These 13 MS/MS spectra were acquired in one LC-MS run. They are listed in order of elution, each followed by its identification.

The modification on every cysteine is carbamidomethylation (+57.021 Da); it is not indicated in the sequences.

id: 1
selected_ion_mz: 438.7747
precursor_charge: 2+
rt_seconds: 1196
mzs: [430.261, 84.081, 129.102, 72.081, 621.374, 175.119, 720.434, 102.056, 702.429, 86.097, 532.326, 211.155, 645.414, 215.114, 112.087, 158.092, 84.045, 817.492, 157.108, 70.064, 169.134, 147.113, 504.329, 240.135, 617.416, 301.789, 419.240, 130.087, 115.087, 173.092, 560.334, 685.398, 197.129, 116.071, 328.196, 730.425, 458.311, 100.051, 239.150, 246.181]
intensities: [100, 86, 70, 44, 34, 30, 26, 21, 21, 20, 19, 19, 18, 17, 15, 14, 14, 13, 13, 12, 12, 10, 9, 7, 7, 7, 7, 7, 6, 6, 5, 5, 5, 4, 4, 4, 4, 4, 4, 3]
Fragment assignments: 175.119 is y1 +R, 458.311 is y4 +ILG, 621.374 is y5 +Y, 720.434 is y6 +V, 419.240 is b3 +RVY, 532.326 is b4 +I, 645.414 is b5 +L, 702.429 is b6 +G, 157.108 is y1-H2O, 158.092 is y1-NH3, 215.114 is y2-NH3, 328.196 is y3-NH3, 239.150 is b2-NH3, 685.398 is b6-NH3, 504.329 is a4, 617.416 is a5, 430.261 is p-NH3²⁺, 72.081 is immonium V, 86.097 is immonium L/I, 112.087 is immonium R-NH3
First choice: RVYILGR
Estimated confidence: confident

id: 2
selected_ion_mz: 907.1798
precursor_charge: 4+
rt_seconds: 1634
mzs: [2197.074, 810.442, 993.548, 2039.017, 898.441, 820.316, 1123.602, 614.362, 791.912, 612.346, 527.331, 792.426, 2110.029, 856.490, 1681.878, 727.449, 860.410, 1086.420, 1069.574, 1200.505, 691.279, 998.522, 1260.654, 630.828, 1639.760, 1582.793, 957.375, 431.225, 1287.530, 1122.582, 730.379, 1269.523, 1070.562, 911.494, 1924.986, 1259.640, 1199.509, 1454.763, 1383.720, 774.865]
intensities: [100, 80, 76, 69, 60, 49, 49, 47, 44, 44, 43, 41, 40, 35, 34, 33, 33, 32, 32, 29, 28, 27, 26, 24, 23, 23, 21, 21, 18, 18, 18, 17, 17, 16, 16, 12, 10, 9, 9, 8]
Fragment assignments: 612.346 is y5, 810.442 is y7 +PT, 911.494 is y8 +T, 998.522 is y9 +S, 1069.574 is y10 +A, 1383.720 is y13 +SNI, 1454.763 is y14 +A, 1582.793 is y16 +GA, 791.912 is y16²⁺, 1681.878 is y17 +V, 1924.986 is y19 +EN, 2039.017 is y20 +N, 2110.029 is y21 +A, 2197.074 is y22 +S, 431.225 is b4, 860.410 is b9, 792.426 is y7-H2O
First choice: SKSQPASSSPDDNQSANENVGAASNIASTPTPPRDK
Estimated confidence: probable

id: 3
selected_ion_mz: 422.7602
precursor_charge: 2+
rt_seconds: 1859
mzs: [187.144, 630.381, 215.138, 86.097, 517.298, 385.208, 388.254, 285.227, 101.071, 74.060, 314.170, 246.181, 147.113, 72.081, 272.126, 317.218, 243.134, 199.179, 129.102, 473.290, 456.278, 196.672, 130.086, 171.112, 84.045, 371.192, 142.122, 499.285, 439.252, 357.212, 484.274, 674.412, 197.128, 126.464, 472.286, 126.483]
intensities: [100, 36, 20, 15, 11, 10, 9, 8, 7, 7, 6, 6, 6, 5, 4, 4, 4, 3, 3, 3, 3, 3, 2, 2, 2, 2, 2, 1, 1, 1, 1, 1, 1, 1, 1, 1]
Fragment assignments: 147.113 is y1 +K, 246.181 is y2 +V, 317.218 is y3 +A, 388.254 is y4 +A, 517.298 is y5 +E, 630.381 is y6 +L, 215.138 is b2 +TL, 129.102 is y1-H2O, 130.086 is y1-NH3, 499.285 is y5-H2O, 197.128 is b2-H2O, 439.252 is b4-H2O, 74.060 is a1, 187.144 is a2, 171.112 is internal AV, 243.134 is internal LE, 272.126 is internal EAA, 314.170 is internal LEA, 371.192 is internal EAAV, 385.208 is internal LEAA, 72.081 is immonium V, 84.045 is immonium E-H2O, 86.097 is immonium L/I
First choice: TLLEAAVK
Estimated confidence: confident

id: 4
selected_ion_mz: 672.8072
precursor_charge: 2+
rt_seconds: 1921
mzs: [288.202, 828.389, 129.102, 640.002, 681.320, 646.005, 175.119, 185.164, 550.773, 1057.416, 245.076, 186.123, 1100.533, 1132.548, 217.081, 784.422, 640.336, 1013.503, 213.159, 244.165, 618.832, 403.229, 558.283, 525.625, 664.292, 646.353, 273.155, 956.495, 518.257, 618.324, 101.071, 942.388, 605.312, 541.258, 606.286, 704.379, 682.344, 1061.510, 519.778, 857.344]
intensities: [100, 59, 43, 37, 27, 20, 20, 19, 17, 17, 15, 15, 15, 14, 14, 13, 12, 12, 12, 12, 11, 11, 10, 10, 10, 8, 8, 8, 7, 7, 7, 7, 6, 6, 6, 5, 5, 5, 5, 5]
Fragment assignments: 175.119 is y1 +R, 288.202 is y2 +L, 403.229 is y3 +D, 518.257 is y4 +D, 681.320 is y5 +Y, 828.389 is y6 +F, 1013.503 is y8 +GK, 1100.533 is y9 +S, 550.773 is y9²⁺, 245.076 is b2 +DE, 664.292 is b6, 942.388 is b8 +YD, 1057.416 is b9 +D, 606.286 is y10-H2O²⁺, 217.081 is a2, 186.123 is internal GK, 273.155 is internal SGK
First choice: DESGKFYDDLR
Estimated confidence: confident
Likely interfering peptide: LVANDQVEIDTK (2+, m/z 672.85): 213.159 is b2, 605.312 is y5, 704.379 is y6, 1061.510 is y9, 1132.548 is y10

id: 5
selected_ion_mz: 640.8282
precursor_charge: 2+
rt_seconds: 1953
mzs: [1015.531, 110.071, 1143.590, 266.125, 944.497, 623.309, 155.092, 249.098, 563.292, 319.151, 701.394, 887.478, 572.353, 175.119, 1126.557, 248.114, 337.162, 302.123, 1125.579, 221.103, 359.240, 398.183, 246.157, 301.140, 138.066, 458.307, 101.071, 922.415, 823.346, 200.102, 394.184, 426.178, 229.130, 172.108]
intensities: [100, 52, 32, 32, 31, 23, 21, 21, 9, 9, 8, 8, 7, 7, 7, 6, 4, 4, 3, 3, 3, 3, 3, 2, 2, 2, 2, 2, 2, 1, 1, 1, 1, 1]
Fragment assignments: 175.119 is y1 +R, 246.157 is y2 +A, 359.240 is y3 +L, 458.307 is y4 +V, 572.353 is y5 +N, 701.394 is y6 +E, 887.478 is y7 +W, 944.497 is y8 +G, 1015.531 is y9 +A, 1143.590 is y10 +Q, 266.125 is b2 +HQ, 337.162 is b3 +A, 394.184 is b4 +G, 823.346 is b7 +WEN, 922.415 is b8 +V, 229.130 is y2-NH3, 1125.579 is y10-H2O, 1126.557 is y10-NH3, 563.292 is y10-H2O²⁺, 248.114 is b2-H2O, 249.098 is b2-NH3, 319.151 is b3-H2O, 172.108 is internal QA-CO, 200.102 is internal QA, 101.071 is immonium Q, 110.071 is immonium H
First choice: HQAGWENVLAR
Estimated confidence: confident

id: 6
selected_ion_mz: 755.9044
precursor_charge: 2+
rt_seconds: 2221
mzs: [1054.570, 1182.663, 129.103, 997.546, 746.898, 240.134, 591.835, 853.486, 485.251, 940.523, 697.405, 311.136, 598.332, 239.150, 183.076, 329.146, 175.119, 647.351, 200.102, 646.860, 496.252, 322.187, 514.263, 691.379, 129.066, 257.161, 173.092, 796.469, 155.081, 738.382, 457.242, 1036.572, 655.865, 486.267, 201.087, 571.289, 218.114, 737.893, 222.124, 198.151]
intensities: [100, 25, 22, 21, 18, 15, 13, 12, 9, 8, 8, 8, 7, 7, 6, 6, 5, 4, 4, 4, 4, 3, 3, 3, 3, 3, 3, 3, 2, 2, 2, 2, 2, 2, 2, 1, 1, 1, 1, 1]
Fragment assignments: 175.119 is y1 +R, 322.187 is y2 +F, 485.251 is y3 +Y, 598.332 is y4 +I, 697.405 is y5 +V, 796.469 is y6 +V, 853.486 is y7 +G, 940.523 is y8 +S, 997.546 is y9 +G, 1054.570 is y10 +G, 1182.663 is y11 +K, 591.835 is y11²⁺, 655.865 is y12²⁺ +Q, 691.379 is y13²⁺ +A, 201.087 is b2 +EA, 329.146 is b3 +Q, 457.242 is b4 +K, 514.263 is b5 +G, 571.289 is b6 +G, 1036.572 is y10-H2O, 646.860 is y12-H2O²⁺, 647.351 is y12-NH3²⁺, 183.076 is b2-H2O, 311.136 is b3-H2O, 496.252 is b5-H2O, 173.092 is a2, 486.267 is a5, 746.898 is p-H2O²⁺, 200.102 is internal AQ, 257.161 is internal QK
First choice: EAQKGGSGVVIYFR
Estimated confidence: confident

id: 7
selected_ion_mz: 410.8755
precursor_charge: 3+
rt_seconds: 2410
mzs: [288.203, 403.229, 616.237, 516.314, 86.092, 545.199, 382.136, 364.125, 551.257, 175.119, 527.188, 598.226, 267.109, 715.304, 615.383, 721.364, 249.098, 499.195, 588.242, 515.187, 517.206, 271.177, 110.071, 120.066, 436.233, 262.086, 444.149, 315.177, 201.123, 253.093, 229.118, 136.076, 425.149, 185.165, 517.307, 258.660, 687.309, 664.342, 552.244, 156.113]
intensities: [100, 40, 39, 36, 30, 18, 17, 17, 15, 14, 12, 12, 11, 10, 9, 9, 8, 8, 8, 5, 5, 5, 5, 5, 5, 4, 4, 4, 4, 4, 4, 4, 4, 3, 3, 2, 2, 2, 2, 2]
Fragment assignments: 175.119 is y1 +R, 288.203 is y2 +L, 403.229 is y3 +D, 516.314 is y4 +L, 258.660 is y4²⁺, 615.383 is y5 +V, 267.109 is b2 +EH, 382.136 is b3 +D, 545.199 is b4 +Y, 616.237 is b5 +A, 715.304 is b6 +V, 271.177 is y2-NH3, 249.098 is b2-H2O, 364.125 is b3-H2O, 527.188 is b4-H2O, 598.226 is b5-H2O, 517.206 is a4, 588.242 is a5, 687.309 is a6, 201.123 is internal LD-CO, 229.118 is internal LD, 253.093 is internal HD, 110.071 is immonium H, 136.076 is immonium Y
First choice: EHDYAVLDLR
Estimated confidence: confident

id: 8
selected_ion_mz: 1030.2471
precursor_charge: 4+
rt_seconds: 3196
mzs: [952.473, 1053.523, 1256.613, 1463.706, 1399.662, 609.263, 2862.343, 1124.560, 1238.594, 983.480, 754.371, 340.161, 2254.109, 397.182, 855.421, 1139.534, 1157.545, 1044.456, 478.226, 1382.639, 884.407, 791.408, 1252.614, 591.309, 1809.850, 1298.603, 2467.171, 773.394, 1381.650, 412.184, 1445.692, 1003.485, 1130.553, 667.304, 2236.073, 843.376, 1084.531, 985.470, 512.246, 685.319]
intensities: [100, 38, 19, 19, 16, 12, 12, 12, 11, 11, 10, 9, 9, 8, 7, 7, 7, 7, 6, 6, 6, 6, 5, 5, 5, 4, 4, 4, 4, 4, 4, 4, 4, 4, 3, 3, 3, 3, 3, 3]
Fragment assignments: 478.226 is y4, 591.309 is y5 +L, 754.371 is y6 +Y, 855.421 is y7 +T, 952.473 is y8 +P, 1053.523 is y9 +T, 1124.560 is y10 +A, 1252.614 is y11 +Q, 1463.706 is y13 +PN, 2254.109 is y21, 2862.343 is y27, 685.319 is b7, 1044.456 is b11, 1157.545 is b12 +I, 1256.613 is b13 +V, 1445.692 is y13-H2O, 667.304 is b7-H2O, 1139.534 is b12-H2O, 1238.594 is b13-H2O, 340.161 is internal PNQ, 397.182 is internal PNAN, 412.184 is internal PEGQ, 512.246 is internal PNQAT, 609.263 is internal PNANPD
First choice: TATPEGQSQSGIVPNANPDPHPTGTVTPNQATPTYLTSDR
Estimated confidence: probable

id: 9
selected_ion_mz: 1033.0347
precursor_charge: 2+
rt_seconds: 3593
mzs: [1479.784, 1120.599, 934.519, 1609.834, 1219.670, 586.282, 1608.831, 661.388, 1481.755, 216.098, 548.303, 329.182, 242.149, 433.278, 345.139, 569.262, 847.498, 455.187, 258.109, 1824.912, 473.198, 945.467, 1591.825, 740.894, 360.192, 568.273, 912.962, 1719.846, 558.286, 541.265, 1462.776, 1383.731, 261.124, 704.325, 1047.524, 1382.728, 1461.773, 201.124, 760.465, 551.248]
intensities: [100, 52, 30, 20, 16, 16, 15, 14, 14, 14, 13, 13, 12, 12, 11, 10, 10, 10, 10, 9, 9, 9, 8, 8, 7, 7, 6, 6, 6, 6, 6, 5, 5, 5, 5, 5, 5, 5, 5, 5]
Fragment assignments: 433.278 is y4, 548.303 is y5 +D, 661.388 is y6 +I, 934.519 is y9 +SSV, 1120.599 is y10 +W, 1219.670 is y11 +V, 1382.728 is y12 +Y, 1479.784 is y13 +P, 1608.831 is y14 +E, 242.149 is b3 +GAI, 329.182 is b4 +S, 586.282 is b6 +QE, 945.467 is b9 +PYV, 1461.773 is y13-H2O, 1719.846 is y15-NH3, 568.273 is b6-H2O, 569.262 is b6-NH3, 558.286 is a6, 201.124 is internal IS, 216.098 is internal SQ, 258.109 is internal QE, 261.124 is internal PY, 345.139 is internal SQE, 360.192 is internal PYV, 1383.731 is y12 13C, 1462.776 is y13-H2O 13C, 1609.834 is y14 13C
First choice: GAISQEPYVWSSVIDASKK
Estimated confidence: confident

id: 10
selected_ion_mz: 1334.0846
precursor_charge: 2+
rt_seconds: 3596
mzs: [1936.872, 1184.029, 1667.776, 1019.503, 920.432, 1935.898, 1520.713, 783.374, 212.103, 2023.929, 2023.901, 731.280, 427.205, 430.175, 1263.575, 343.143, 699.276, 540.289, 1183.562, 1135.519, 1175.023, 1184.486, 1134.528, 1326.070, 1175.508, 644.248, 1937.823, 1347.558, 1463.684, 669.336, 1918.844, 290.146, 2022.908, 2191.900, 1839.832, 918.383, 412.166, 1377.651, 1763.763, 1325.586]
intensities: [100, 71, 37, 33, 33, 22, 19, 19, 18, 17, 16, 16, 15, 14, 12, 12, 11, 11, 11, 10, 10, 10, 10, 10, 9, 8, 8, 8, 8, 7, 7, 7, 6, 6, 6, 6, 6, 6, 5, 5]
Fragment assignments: 290.146 is y2 +DR, 427.205 is y3 +H, 540.289 is y4 +I, 669.336 is y5 +E, 783.374 is y6 +N, 920.432 is y7 +H, 1019.503 is y8 +V, 1134.528 is y9 +D, 1263.575 is y10 +E, 1463.684 is y12 +SL, 1520.713 is y13 +G, 1667.776 is y14 +F, 1839.832 is y16 +GD, 1936.872 is y17 +P, 2023.901 is y18 +S, 644.248 is b5, 731.280 is b6 +S, 1175.023 is y21-NH3²⁺, 212.103 is internal PN, 343.143 is internal PNM, 430.175 is internal PNMS
First choice: WDPNMSPGDFGSLEDVHNEIHDR
Estimated confidence: confident

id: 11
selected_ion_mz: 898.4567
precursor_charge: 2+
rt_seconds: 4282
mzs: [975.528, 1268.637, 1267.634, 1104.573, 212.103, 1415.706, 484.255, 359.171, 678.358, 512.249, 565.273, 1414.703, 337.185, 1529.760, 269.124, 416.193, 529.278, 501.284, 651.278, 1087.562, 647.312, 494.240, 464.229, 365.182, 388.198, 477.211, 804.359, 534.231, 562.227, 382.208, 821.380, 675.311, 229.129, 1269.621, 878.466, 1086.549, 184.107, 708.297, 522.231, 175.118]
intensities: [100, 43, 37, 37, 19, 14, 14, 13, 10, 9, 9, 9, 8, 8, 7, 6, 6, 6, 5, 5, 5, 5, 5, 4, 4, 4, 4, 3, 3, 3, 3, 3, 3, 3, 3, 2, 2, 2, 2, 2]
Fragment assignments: 175.118 is y1 +R, 464.229 is y4 +GMT, 565.273 is y5 +T, 678.358 is y6 +I, 878.466 is y8 +TV, 975.528 is y9 +P, 1104.573 is y10 +E, 1267.634 is y11 +Y, 1414.703 is y12 +F, 382.208 is b4, 529.278 is b5 +F, 821.380 is b7 +YE, 1086.549 is y10-H2O, 365.182 is b4-NH3, 512.249 is b5-NH3, 675.311 is b6-NH3, 804.359 is b7-NH3, 501.284 is a5, 184.107 is internal PN-CO, 212.103 is internal PN, 269.124 is internal GPN, 359.171 is internal PNF, 416.193 is internal GPNF, 522.231 is internal PNFY, 651.278 is internal PNFYE, 1268.637 is y11 13C, 1415.706 is y12 13C
First choice: LGPNFYEPTVITGMTR
Estimated confidence: confident

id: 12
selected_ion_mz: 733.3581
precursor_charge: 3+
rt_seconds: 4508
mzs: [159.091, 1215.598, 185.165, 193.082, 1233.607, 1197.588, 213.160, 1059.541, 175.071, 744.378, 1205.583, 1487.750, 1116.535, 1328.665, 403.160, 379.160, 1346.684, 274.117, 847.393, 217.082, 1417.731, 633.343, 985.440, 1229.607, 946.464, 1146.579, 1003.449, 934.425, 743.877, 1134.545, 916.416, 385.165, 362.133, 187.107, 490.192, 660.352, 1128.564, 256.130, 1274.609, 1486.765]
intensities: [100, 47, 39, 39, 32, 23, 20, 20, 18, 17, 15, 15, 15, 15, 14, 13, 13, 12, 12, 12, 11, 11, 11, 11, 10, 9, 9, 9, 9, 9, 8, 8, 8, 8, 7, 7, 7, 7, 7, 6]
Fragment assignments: 193.082 is y2 +SS, 379.160 is y3 +W, 916.416 is y17²⁺, 213.160 is b2 +VL, 633.343 is b6, 946.464 is b9 +PDT, 1059.541 is b10 +L, 1146.579 is b11 +S, 1233.607 is b12 +S, 1346.684 is b13 +L, 1417.731 is b14 +A, 175.071 is y2-H2O, 490.192 is y4-H2O, 1128.564 is b11-H2O, 1215.598 is b12-H2O, 1328.665 is b13-H2O, 1486.765 is b15-H2O, 743.877 is b15-H2O²⁺, 185.165 is a2, 187.107 is internal SV, 217.082 is internal DT, 274.117 is internal WS, 403.160 is internal SEW, 159.091 is immonium W
First choice: VLGPEHPDTLSSLASVSEWSS
Estimated confidence: confident

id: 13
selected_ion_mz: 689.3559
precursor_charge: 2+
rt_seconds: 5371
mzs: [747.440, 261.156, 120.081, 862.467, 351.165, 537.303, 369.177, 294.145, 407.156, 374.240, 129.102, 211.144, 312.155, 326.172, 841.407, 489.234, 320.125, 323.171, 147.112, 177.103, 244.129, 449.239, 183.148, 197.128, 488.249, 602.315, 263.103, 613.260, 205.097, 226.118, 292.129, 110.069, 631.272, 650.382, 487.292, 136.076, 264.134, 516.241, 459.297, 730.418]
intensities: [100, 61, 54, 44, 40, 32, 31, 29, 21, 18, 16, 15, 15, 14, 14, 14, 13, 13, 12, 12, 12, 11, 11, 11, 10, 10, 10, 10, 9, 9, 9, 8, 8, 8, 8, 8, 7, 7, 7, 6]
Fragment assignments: 147.112 is y1 +K, 261.156 is y2 +N, 374.240 is y3 +I, 537.303 is y4 +Y, 650.382 is y5 +L, 747.440 is y6 +P, 862.467 is y7 +D, 312.155 is b3 +[-17.0265]-QLS, 369.177 is b4 +G, 516.241 is b5 +F, 631.272 is b6 +D, 841.407 is b8 +PL, 129.102 is y1-H2O, 244.129 is y2-NH3, 730.418 is y6-NH3, 294.145 is b3-H2O, 351.165 is b4-H2O, 613.260 is b6-H2O, 197.128 is a2, 488.249 is a5, 177.103 is internal GF-CO, 183.148 is internal PL-CO, 205.097 is internal GF, 211.144 is internal PL, 263.103 is internal FD, 292.129 is internal SGF, 320.125 is internal GFD, 326.172 is internal DPL, 407.156 is internal SGFD, 487.292 is internal PLYI, 489.234 is internal DPLY, 120.081 is immonium F, 136.076 is immonium Y
First choice: [-17.0265]-QLSGFDPLYINK
Estimated confidence: confident

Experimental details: The sample is from Sordaria macrospora. The sample: strain: R19027 (wild type); genotype: wild type; genome: PRJNA391581; material: mycelium; time: 7 days; medium: BMM liquid medium; method: trypsin digestion, pH 8. Proteolytic enzyme: trypsin.